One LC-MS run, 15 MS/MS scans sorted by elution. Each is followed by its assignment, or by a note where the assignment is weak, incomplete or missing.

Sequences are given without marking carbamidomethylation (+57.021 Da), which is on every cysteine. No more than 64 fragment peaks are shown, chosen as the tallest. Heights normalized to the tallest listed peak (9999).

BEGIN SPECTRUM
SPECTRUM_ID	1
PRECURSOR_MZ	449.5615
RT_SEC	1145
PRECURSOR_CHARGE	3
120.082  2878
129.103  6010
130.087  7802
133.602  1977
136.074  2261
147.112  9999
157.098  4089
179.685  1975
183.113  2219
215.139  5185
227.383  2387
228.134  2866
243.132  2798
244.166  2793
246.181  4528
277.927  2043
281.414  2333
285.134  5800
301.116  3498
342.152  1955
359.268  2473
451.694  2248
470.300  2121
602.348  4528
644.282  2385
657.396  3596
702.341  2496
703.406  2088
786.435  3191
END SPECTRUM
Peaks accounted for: y1 +K (147.112); y2 +V (246.181); y3 +L (359.268); y4++ +Q (244.166); y5 +D (602.348); y6 +T (703.406); b2 +FH (285.134); b3 +G (342.152); b6 +TSN (644.282); y1-H2O (129.103); y1-NH3 (130.087); y4-NH3 (470.300); imm F (120.082)
Best match: FHGTSNTDQLVK
P(correct): 99%
Precursor neutral mass: 1345.663 Da; Peptide ends: one end was not made by the enzyme; Stretches of unproven order: F1-H2, T4-N6

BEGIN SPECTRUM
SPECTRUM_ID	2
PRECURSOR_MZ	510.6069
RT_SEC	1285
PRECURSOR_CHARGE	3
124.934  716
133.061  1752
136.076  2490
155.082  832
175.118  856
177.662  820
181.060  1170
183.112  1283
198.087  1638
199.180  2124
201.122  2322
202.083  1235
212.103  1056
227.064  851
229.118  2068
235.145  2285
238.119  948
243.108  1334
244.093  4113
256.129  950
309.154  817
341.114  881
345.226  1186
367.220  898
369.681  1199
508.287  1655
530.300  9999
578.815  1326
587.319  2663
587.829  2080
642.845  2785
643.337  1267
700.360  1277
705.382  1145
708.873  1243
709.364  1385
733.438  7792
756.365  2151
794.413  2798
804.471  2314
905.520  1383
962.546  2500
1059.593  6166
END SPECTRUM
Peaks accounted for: y1 +R (175.118); y3 +GI (345.226); y4 +Y (508.287); y6 +PK (733.438); y6++ (367.220); y7 +A (804.471); y8 +T (905.520); y9 +G (962.546); y10 +P (1059.593); y10++ (530.300); y11++ +N (587.319); b2 +ID (229.118); a2 (201.122); int. PG (155.082); int. NP (212.103); int. PGT-H2O (238.119); int. QN (243.108); int. DQ (244.093); int. PGT (256.129); imm Y (136.076)
Best match: IDQNPGTAPKYGIR
P(correct): 99%
Precursor neutral mass: 1528.799 Da; Peptide ends: one end was not made by the enzyme; Stretches of unproven order: I1-D2, P9-K10, G12-I13

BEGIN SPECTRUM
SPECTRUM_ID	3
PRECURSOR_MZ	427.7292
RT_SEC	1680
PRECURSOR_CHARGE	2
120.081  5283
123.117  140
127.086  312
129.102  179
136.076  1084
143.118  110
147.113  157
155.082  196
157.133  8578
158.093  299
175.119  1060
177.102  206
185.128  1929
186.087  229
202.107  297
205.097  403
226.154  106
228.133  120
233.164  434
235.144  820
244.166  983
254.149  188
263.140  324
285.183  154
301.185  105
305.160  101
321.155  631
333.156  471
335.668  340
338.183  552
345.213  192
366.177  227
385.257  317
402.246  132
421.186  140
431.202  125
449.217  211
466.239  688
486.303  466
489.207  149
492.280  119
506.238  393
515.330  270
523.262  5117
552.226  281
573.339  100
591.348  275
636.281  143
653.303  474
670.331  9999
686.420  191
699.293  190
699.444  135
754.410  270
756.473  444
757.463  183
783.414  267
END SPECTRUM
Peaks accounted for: y1 +R (175.119); y2 +Y (338.183); y3 +Q (466.239); y4 +G (523.262); y5 +F (670.331); y5++ (335.668); y6 +L (783.414); b2 +AL (185.128); y1-NH3 (158.093); y2-NH3 (321.155); y3-NH3 (449.217); y4-NH3 (506.238); y5-NH3 (653.303); a2 (157.133); int. FG-CO (177.102); int. GQ (186.087); int. FG (205.097); int. FGQ (333.156); imm F (120.081); imm Y (136.076)
Best match: ALFGQYR
P(correct): 99%
Precursor neutral mass: 853.444 Da; Peptide ends: one end was not made by the enzyme; Stretches of unproven order: none

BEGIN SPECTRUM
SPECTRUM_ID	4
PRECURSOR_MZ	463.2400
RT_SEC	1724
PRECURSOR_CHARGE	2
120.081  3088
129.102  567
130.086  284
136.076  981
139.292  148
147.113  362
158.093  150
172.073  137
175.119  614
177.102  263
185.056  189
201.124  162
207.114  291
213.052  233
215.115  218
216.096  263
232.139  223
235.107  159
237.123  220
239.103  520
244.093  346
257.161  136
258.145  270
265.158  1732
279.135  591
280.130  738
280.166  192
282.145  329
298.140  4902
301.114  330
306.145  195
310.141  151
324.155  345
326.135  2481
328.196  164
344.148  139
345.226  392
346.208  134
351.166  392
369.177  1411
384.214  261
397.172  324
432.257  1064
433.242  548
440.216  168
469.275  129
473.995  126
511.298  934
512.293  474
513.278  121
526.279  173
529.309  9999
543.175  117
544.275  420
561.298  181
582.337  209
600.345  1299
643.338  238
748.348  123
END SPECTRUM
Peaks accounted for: y1 +R (175.119); y2 +G (232.139); y3 +L (345.226); y4 +S (432.257); y5 +P (529.309); y5++ (265.158); y6 +A (600.345); b2 +D(-18.01)D (213.052); b3 +L (326.135); b4 +A (397.172); y1-NH3 (158.093); y2-NH3 (215.115); y3-NH3 (328.196); y5-H2O (511.298); y6-H2O (582.337); a2 (185.056); a3 (298.140); a4 (369.177); int. SL (201.124); int. SLG (258.145)
Best match: D(-18.01)DLAPSLGR
P(correct): 45%
Runners-up: DD(-18.01)LAPSLGR 45%
Precursor neutral mass: 924.465 Da

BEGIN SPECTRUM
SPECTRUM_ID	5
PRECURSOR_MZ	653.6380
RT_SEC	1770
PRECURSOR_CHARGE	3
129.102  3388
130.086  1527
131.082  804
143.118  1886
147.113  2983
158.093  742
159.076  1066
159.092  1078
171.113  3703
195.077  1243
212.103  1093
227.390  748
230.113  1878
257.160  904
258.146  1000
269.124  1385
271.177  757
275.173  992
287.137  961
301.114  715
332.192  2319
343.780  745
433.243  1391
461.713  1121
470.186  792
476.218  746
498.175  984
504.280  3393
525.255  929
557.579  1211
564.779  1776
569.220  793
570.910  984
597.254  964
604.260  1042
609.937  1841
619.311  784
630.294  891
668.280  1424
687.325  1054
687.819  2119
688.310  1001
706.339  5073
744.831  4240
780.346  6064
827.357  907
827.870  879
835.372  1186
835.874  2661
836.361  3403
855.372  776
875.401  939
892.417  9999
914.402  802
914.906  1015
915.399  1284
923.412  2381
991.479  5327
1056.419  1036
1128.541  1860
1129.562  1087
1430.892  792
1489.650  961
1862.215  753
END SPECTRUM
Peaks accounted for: y1 +K (147.113); y2 +Q (275.173); y3 +G (332.192); y4 +T (433.243); y5 +A (504.280); y6 +D (619.311); y7 +S (706.339); y8 +W (892.417); y9 +V (991.479); y10 +H (1128.541); y10++ (564.779); y11++ +M (630.294); y12++ +N (687.325); y13++ +N(+0.98) (744.831); y14++ +A (780.346); y17++ +GTQ (923.412); b2 +LG (171.113); y1-H2O (129.102); y1-NH3 (130.086); y2-H2O (257.160); y2-NH3 (258.146); y8-NH3 (875.401); y15-H2O++ (835.372); y15-NH3++ (835.874); y17-H2O++ (914.402); y17-NH3++ (914.906); b10-H2O++ (525.255); a2 (143.118); int. GT-CO (131.082); int. GT (159.076); int. TQ-H2O (212.103); int. TQ (230.113); int. GTQ-H2O (269.124); int. GTQ (287.137); int. AN(+0.98)N (301.114); int. N(+0.98)NMH (498.175); imm W (159.092)
Best match: LGTQAN(+0.98)NMHVWSDATGQK
P(correct): 55%
Runners-up: LGTQANN(+0.98)MHVWSDATGQK 45%
Precursor neutral mass: 1957.892 Da

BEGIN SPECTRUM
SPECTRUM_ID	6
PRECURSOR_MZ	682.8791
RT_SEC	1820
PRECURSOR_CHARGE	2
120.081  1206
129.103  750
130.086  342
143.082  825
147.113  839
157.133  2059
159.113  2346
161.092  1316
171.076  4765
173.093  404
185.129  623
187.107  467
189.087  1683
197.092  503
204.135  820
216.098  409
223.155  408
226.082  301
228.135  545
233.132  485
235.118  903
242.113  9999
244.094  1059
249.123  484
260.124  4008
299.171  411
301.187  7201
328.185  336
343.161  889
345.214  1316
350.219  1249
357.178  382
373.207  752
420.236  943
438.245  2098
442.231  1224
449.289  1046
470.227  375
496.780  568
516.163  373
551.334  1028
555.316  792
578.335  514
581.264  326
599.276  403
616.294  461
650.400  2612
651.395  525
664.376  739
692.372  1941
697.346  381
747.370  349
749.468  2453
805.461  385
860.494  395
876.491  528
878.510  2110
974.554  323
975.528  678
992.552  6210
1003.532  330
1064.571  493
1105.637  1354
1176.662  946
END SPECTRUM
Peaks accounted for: y1 +K (147.113); y2 +G (204.135); y3 +P (301.187); y4 +H (438.245); y5 +L (551.334); y6 +V (650.400); y7 +V (749.468); y8 +E (878.510); y9 +N (992.552); y9++ (496.780); y10 +I (1105.637); b2 +ST (189.087); b3 +A (260.124); b4 +I (373.207); b6 +NE (616.294); b10 (1064.571); y1-H2O (129.103); y1-NH3 (130.086); y2-NH3 (187.107); y4-H2O (420.236); y8-H2O (860.494); y9-NH3 (975.528); b2-H2O (171.076); b3-H2O (242.113); b5-NH3 (470.227); b7-H2O (697.346); a2 (161.092); a4 (345.214); int. AI-CO (157.133); int. TA (173.093); int. AI (185.129); int. NE-CO (216.098); int. NE-H2O (226.082); int. IN (228.135); int. HP (235.118); int. NE (244.094); int. AIN (299.171); int. EVV (328.185); int. NEV (343.161); int. VLH (350.219); int. INE (357.178); int. NEVV (442.231); int. VVLH (449.289)
Best match: STAINEVVLHPGK
P(correct): 99%
Precursor neutral mass: 1363.744 Da; Peptide ends: one end was not made by the enzyme; Stretches of unproven order: S1-T2

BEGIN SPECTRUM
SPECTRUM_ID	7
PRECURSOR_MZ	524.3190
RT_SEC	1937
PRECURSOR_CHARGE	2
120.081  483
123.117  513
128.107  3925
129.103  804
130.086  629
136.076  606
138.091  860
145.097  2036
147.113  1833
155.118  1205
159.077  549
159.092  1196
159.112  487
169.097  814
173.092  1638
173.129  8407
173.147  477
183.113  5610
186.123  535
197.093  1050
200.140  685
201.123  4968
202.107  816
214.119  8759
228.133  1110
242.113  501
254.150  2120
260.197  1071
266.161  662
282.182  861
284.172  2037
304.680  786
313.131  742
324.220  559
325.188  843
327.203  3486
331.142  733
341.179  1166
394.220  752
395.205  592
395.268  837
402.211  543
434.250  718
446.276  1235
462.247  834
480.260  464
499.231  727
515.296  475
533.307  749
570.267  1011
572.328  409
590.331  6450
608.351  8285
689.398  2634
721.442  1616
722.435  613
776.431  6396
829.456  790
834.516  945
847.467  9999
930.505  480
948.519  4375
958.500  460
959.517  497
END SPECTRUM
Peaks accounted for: y1 +K (147.113); y2 +H (284.172); y5 +PVQ (608.351); y5++ (304.680); y6 +L (721.442); y7 +L (834.516); b2 +VN (214.119); b3 +L (327.203); y1-H2O (129.103); y1-NH3 (130.086); y2-H2O (266.161); y3-H2O (394.220); y3-NH3 (395.205); b2-NH3 (197.093); a2 (186.123); int. PVQ (325.188); int. PVQH (462.247)
Best match: VNLLPVQHK
P(correct): 99%
Precursor neutral mass: 1046.623 Da; Peptide ends: one end was not made by the enzyme; Stretches of unproven order: V1-N2, P5-Q7

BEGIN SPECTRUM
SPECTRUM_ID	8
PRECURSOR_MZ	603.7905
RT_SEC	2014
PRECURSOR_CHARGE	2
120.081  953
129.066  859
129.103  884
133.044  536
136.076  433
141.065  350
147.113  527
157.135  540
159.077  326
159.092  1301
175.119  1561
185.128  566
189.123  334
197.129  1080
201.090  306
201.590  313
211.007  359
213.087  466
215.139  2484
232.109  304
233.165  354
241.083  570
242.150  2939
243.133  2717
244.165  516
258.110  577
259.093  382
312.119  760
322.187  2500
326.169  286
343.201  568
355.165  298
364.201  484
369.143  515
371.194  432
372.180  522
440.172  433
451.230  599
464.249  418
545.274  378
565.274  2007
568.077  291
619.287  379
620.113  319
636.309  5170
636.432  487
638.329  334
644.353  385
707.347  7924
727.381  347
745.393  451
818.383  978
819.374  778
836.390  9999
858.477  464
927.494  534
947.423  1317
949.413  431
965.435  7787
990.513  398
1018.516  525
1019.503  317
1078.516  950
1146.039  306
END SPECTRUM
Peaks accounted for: y1 +R (175.119); y2 +F (322.187); y3 +E (451.230); y4 +N (565.274); y5 +A (636.309); y6 +A (707.347); y7 +E (836.390); y8 +E (965.435); y9 +L (1078.516); b2 +GA (129.066); b3 +L (242.150); b4 +E (371.194); y5-NH3 (619.287); y7-H2O (818.383); y8-H2O (947.423); int. AL-CO (157.135); int. AL (185.128); int. LE-CO (215.139); int. EE-H2O (241.083); int. LE (243.133); int. EE (259.093); imm F (120.081)
Best match: GALEEAANEFR
P(correct): 99%
Precursor neutral mass: 1205.566 Da; Peptide ends: one end was not made by the enzyme; Stretches of unproven order: G1-A2

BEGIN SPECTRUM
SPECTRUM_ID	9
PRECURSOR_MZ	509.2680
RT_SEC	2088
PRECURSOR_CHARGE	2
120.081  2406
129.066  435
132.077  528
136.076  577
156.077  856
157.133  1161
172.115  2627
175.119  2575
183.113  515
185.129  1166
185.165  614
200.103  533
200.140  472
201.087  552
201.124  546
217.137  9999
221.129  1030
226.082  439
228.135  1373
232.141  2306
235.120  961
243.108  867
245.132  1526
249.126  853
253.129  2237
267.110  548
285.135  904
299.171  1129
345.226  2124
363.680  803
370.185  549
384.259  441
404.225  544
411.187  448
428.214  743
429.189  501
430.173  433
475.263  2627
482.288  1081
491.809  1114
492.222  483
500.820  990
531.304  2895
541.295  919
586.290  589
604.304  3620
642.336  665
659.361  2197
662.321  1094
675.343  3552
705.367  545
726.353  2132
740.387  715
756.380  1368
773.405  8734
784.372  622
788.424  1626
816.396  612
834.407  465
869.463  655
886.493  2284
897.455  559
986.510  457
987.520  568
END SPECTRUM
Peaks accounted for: y1 +R (175.119); y2 +G (232.141); y3 +L (345.226); y4 +W (531.304); y5 +Q (659.361); y6 +N (773.405); y7 +L (886.493); b2 +ML (245.132); y5-NH3 (642.336); y6-NH3 (756.380); y7-NH3 (869.463); a2 (217.137); int. LN-CO (200.140); int. LN (228.135); int. NQ (243.108); int. NQW (429.189)
Best match: MLNQWLGR
P(correct): 99%
Precursor neutral mass: 1016.521 Da; Peptide ends: one end was not made by the enzyme; Stretches of unproven order: none

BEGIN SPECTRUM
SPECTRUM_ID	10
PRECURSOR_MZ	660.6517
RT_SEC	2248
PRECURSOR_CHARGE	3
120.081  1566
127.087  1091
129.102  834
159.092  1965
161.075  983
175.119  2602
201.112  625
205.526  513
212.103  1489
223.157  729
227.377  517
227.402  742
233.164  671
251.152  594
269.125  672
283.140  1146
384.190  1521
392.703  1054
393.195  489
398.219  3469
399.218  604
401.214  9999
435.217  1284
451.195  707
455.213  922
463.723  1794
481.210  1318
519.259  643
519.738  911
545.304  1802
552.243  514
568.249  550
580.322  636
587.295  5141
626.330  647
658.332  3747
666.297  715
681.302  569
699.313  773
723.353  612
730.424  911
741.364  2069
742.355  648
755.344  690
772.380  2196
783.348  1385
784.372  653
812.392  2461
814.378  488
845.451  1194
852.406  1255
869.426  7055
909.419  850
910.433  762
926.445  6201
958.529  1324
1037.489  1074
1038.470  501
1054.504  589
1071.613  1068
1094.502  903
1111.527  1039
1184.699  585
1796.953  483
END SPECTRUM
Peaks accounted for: y1 +R (175.119); y3 +PE (401.214); y3++ (201.112); y4 +W (587.295); y5 +A (658.332); y6 +N (772.380); y7 +P (869.426); y7++ (435.217); b3 +LFH (398.219); b5 +LD (626.330); b6 +D (741.364); b7 +A (812.392); b8 +N (926.445); b8++ (463.723); b9 +Q (1054.504); b10 +G (1111.527); y3-NH3 (384.190); y6-NH3 (755.344); y7-NH3 (852.406); y14-NH3++ (783.348); b6-H2O (723.353); b8-NH3 (909.419); b8-NH3++ (455.213); b9-NH3 (1037.489); b10-NH3 (1094.502); a2 (233.164); int. PN (212.103); int. HL-CO (223.157); int. HL (251.152); int. GPN (269.125); int. QGP (283.140); imm F (120.081); imm W (159.092)
Best match: LFHLDDANQGPNAWPER
P(correct): 99%
Precursor neutral mass: 1978.933 Da; Peptide ends: one end was not made by the enzyme; Stretches of unproven order: L1-H3, L4-D5, P15-E16

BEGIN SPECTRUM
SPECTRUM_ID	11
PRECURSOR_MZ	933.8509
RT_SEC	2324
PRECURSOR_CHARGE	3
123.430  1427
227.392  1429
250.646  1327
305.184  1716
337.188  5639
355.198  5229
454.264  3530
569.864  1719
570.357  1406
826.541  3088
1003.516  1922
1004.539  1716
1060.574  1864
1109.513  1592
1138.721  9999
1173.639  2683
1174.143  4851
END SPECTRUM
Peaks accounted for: y3 +SAK (305.184); y8 (826.541); y11 +PSK (1138.721); y11++ (569.864); y22++ (1173.639); b3 +(+26.02)-ISQ (355.198); b4 +V (454.264); b9 (1003.516); b3-H2O (337.188); y22++ M+1 (1174.143)
Best match: (+26.02)-ISQVPTHDVGPYQNVPSKPVVILSAK
P(correct): 40%
Precursor neutral mass: 2798.531 Da

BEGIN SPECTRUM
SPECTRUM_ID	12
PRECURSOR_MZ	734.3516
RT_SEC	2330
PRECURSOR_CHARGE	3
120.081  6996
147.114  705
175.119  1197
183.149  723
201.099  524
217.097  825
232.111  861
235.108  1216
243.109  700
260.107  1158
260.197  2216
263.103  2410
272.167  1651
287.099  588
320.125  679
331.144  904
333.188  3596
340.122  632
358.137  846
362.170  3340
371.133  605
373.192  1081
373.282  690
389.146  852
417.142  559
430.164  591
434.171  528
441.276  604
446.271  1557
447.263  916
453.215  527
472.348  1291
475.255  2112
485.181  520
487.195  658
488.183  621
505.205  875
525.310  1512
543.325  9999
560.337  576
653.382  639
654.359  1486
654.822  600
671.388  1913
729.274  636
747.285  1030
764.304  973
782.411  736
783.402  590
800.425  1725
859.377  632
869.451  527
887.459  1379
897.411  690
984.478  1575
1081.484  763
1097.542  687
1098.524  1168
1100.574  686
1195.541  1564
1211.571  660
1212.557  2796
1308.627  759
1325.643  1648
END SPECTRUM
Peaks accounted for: nothing assigned
Best match: none found
Precursor neutral mass: 2200.033 Da

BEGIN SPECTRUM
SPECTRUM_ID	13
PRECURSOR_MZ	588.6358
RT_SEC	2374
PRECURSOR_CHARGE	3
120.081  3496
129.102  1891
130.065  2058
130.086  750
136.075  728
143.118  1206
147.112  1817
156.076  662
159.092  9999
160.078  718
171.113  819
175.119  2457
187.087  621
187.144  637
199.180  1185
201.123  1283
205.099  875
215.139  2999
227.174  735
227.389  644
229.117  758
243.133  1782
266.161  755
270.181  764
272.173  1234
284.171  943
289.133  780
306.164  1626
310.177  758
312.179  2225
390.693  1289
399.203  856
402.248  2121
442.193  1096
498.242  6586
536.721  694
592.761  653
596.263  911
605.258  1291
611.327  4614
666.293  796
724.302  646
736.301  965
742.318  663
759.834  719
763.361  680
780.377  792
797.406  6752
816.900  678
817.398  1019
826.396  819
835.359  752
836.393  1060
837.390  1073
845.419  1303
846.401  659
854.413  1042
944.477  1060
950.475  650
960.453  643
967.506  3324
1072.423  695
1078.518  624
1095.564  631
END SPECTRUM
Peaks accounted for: y1 +R (175.119); y2 +H (312.179); y4 +GE (498.242); y5 +L (611.327); y5++ (306.164); y6++ +W (399.203); y9 +QGI (1095.564); b7 (797.406); b8 +G (854.413); b9 +I (967.506); y6-NH3++ (390.693); y14-H2O++ (816.900); y14-NH3++ (817.398); b7-NH3 (780.377); b8-H2O (836.393); b8-NH3 (837.390); b9-NH3 (950.475); int. GI-CO (143.118); int. GI (171.113); imm W (159.092)
Best match: IQT(-18.01)GTWQGIWLGEHR
P(correct): 45%
Runners-up: IQTGT(-18.01)WQGIWLGEHR 40%
Precursor neutral mass: 1762.886 Da

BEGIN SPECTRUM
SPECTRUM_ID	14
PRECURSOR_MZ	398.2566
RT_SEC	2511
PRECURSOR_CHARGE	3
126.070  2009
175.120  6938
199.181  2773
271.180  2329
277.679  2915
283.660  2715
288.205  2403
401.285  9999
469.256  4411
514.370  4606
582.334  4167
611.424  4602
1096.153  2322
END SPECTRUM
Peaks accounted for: y1 +R (175.120); y2 +L (288.205); y3 +L (401.285); y4 +I (514.370); y5 +P (611.424); b4 (469.256); b5 +L (582.334); y2-NH3 (271.180)
Best match: LFHALPILLR
P(correct): 99%
Precursor neutral mass: 1191.748 Da; Peptide ends: one end was not made by the enzyme; Stretches of unproven order: L1-A4

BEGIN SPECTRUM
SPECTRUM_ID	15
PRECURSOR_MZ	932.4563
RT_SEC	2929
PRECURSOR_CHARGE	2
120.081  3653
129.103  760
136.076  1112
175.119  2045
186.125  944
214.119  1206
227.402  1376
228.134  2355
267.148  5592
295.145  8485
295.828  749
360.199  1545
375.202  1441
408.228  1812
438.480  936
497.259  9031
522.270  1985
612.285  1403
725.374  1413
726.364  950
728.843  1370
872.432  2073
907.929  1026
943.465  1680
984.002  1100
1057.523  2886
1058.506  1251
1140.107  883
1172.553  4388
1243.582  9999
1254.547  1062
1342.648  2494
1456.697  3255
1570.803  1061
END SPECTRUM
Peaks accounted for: y1 +R (175.119); y3 +GQ (360.199); y4 +H (497.259); y5 +D (612.285); y6 +L (725.374); y7 +F (872.432); y8 +A (943.465); y9 +N (1057.523); y10 +D (1172.553); y11 +A (1243.582); y12 +V (1342.648); y13 +N (1456.697); y13++ (728.843); b2 +FF (295.145); b3 +I (408.228); b4 +N (522.270); a2 (267.148); int. NV-CO (186.125); int. NV (214.119); int. IN (228.134); int. FIN (375.202); imm F (120.081)
Best match: FFINVADNAFLDHGQR
P(correct): 99%
Precursor neutral mass: 1862.898 Da; Peptide ends: one end was not made by the enzyme; Stretches of unproven order: G14-Q15

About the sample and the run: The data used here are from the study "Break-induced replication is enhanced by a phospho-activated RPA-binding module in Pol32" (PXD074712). The study's record names Escherichia coli and Saccharomyces cerevisiae. Experimental condition: material: recombinant Trx-Pol32 RBM (aa 248-264) fusion protein expressed in E. coli; treatment: in vitro kinase reaction with TAP-tagged Cka2. Proteolysis: trypsin. MS2 spectra: HCD, acquired on Orbitrap Exploris 480.